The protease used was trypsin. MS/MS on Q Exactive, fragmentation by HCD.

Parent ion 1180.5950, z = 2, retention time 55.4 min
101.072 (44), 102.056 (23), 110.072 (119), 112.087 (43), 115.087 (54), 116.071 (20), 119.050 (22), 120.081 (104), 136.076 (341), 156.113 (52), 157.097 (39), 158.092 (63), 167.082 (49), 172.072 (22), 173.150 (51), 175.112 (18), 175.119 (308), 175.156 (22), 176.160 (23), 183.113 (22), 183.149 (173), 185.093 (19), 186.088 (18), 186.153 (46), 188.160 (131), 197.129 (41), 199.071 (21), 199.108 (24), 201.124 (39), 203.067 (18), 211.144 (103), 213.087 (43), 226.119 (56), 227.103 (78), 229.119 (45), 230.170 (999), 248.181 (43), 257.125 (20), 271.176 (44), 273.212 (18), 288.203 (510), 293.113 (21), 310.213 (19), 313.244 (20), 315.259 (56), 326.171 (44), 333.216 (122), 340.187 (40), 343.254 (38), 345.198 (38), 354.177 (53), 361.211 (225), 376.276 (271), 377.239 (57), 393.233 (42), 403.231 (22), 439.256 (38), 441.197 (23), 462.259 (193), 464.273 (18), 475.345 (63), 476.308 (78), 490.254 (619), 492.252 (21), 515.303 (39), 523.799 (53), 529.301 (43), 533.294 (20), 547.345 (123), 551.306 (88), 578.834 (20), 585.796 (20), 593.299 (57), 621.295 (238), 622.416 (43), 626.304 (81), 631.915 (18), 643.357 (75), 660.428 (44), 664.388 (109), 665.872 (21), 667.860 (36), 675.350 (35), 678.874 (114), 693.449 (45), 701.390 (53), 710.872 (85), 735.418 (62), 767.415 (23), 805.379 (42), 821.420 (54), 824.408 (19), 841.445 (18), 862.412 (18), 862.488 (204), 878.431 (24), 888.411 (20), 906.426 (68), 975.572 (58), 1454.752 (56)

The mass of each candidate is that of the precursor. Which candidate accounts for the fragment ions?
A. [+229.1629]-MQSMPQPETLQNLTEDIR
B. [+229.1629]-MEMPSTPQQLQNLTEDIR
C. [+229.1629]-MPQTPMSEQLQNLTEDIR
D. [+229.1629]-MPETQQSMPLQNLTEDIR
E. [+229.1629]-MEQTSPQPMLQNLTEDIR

B; [+229.1629]-MEMPSTPQQLQNLTEDIR. Counting the matched b and y ions gives 5 for A, 9 for B, 5 for C, 5 for D and 7 for E.

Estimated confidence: confident
Fragment matches:
- cleaved tag, 230.170
- b2, 490.254
- y2, 288.203
- y1, 175.119
- b3, 621.295
- b1, 361.211
- a2, 462.259
- a1, 333.216
- b6, 906.426
- y1-NH3, 158.092
- a3, 593.299
- y12, 1454.752
- int PQQ, 354.177
- y2-NH3, 271.176
- Q immonium, 101.072
- R-NH3 immonium, 112.087
- b5, 805.379
- a6, 878.431
- E immonium, 102.056
- y3, 403.231
- b6-H2O, 888.411